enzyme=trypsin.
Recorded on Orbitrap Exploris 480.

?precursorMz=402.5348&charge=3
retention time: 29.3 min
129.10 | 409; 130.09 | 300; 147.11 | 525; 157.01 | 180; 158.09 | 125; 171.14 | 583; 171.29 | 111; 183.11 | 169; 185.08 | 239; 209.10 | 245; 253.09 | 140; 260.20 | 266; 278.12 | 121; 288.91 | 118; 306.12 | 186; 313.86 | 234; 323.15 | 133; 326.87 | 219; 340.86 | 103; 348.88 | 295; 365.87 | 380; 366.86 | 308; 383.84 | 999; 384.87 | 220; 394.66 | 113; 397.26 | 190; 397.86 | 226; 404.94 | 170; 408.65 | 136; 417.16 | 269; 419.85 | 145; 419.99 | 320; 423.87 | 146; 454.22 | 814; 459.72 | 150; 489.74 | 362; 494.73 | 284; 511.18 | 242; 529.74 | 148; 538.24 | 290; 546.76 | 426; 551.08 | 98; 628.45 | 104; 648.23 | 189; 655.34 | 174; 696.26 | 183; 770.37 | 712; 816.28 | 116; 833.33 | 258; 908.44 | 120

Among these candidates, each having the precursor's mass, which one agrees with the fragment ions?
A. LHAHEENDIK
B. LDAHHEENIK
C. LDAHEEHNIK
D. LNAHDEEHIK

The peptide is LNAHDEEHIK (D).

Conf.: firm, 99%
Explained peaks: 129.10 y1-H2O, 130.09 y1-NH3, 147.11 y1, 260.20 y2, 323.15 int(NAH), 397.26 y3, 454.22 y7 2+, 489.74 y8 2+, 511.18 int(HDEE), 538.24 y9-NH3 2+, 546.76 y9 2+, 655.34 y5, 770.37 y6